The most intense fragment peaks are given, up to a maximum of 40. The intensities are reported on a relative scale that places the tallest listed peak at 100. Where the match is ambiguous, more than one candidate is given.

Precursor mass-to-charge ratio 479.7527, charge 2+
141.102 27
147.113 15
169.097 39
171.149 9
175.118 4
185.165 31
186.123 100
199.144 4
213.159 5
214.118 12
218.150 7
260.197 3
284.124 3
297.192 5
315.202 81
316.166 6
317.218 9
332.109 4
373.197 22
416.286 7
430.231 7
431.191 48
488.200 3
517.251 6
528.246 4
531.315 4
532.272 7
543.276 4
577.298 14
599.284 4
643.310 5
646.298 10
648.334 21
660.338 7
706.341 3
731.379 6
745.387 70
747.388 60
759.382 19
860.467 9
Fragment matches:
- 147.113: y1 +K
- 218.150: y2 +A
- 315.202: y3 +P
- 430.231: y4 +D
- 577.298: y5 +F
- 648.334: y6 +A
- 745.387: y7 +P
- 373.197: y7++
- 214.118: b2 +NV
- 297.192: y3-H2O
- 186.123: a2
- 141.102: int. PA-CO
- 169.097: int. PA
- 284.124: int. DPA
- 316.166: int. PAF
- 431.191: int. PAFD
- 528.246: int. PAFDP
- 599.284: int. PAFDPA
First choice: NVPAFDPAK, probability 0.99
Theoretical neutral mass: 957.4920 Da; Precursor mass error: -1.2 ppm; Matched intensity: 69%; Order not fixed by the main ion series: N1-V2
Likely co-fragmented peptide: VISEDVGLK [z=2] - b2 213.159, y2 260.197, y3 317.218, y4 416.286, y5 531.315, y7 747.388, y8 860.467

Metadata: Conditions of this sample: organism: Bdellovibrio bacteriovorus; material: cells; extract: whole cell extract; method: Q Exactive, HCD, 120 min gradient. Peptides were generated by digestion with trypsin. Peptides were fragmented with HCD.